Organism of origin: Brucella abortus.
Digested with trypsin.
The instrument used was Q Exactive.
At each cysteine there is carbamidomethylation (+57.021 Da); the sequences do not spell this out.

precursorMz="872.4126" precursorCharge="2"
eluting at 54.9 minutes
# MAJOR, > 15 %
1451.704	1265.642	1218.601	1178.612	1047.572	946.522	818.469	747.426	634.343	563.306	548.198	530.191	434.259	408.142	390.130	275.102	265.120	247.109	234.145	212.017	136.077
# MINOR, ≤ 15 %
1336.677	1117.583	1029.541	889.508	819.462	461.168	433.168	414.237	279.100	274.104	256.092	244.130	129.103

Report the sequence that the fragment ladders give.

The precursor at m/z 872.4126, charge 2+, has a neutral mass of 1742.811 Da.

Here is the y series, read from the C-terminus and starting from water plus a proton (19.018):
y2 234.145: +215.127 = a gap that could be K + S
y4 434.259: +200.114 = a gap that could be L/I + S, or T + V
y5 563.306: +129.047 = E
y6 634.343: +71.037 = A
y7 747.426: +113.083 = L/I
y8 818.469: +71.043 = A
y9 889.508: +71.039 = A
y10 946.522: +57.014 = G
y11 1047.572: +101.050 = T
y12 1178.612: +131.040 = M
y13 1265.642: +87.030 = S
y14 1336.677: +71.035 = A
y15 1451.704: +115.027 = D
What remains between the final y ion and the whole peptide (MH+)? 292.11 = a gap that could be E + Y

Reading, N- to C-terminus: {292.11}DASMTGAALAE{200.114}{215.127} (unresolved stretches are given as masses). Each L may be isoleucine.

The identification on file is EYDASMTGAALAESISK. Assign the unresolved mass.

292.11 = EY (calculated 292.106)
200.114 = SI (calculated 200.116)
215.127 = SK (calculated 215.127)
Whole peptide: calculated 1742.803 Da, measured 1742.811.

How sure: 99%
Peak assignments: 129.103 y1-H2O; 136.077 immonium Y; 234.145 y2; 256.092 internal DAS-H2O; 265.120 a2; 274.104 internal DAS; 275.102 b2-H2O; 279.100 internal YD; 390.130 b3-H2O; 408.142 b3; 434.259 y4; 461.168 b4-H2O; 548.198 b5-H2O; 563.306 y5; 634.343 y6; 747.426 y7; 818.469 y8; 889.508 y9; 946.522 y10; 1047.572 y11; 1178.612 y12; 1265.642 y13; 1336.677 y14; 1451.704 y15